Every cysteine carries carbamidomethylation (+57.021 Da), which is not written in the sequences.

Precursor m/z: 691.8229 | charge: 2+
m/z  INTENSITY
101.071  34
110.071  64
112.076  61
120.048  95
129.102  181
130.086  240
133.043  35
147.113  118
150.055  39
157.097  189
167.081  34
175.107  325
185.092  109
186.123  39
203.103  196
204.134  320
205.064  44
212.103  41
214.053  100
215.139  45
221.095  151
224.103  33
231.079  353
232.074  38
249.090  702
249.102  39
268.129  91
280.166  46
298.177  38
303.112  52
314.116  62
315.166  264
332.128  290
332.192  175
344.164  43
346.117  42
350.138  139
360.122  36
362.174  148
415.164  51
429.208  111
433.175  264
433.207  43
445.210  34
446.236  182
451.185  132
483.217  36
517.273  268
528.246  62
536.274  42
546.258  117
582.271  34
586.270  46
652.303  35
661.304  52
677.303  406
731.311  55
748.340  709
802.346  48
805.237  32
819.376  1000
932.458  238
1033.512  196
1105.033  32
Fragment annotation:
147.113	y1
204.134	y2
332.192	y3
446.236	y4
517.273	y5
677.303	y6
748.340	y7
819.376	y8
932.458	y9
1033.512	y10
203.103	b2
350.138	b3
451.185	b4
129.102	y1-H2O
130.086	y1-NH3
186.123	y2-H2O
315.166	y3-NH3
429.208	y4-NH3
731.311	y7-NH3
802.346	y8-NH3
185.092	b2-H2O
332.128	b3-H2O
433.175	b4-H2O
546.258	b5-H2O
175.107	a2
215.139	int TL
221.095	int TM(ox)-CO
231.079	int TM(ox)-H2O
232.074	int AC
249.090	int TM(ox)
303.112	int AAC
344.164	int M(ox)TL-H2O
346.117	int CAN
362.174	int M(ox)TL
101.071	imm. Q
133.043	imm. C(cam)
Putative peptide: TTM(ox)TLAACANQGK - secure, 99%
Modifications: oxidation on M3; Chemical formula: C54H95N17O21S2; Precursor mass error: -1.3 ppm; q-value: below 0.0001; Taxon: Aliivibrio salmonicida; Measured neutral mass: 1381.631 Da; Order not shown by the fragments: none

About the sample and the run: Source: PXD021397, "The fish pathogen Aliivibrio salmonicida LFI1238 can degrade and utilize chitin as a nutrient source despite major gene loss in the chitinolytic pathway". This one is from Aliivibrio salmonicida LFI1238. Conditions of this sample: strain: LFI1238; medium: minimal medium with 1% beta-chitin as sole carbon source; time: mid-exponential phase. For digestion, trypsin was used. Instrument used: Q Exactive. Fragmentation used: HCD.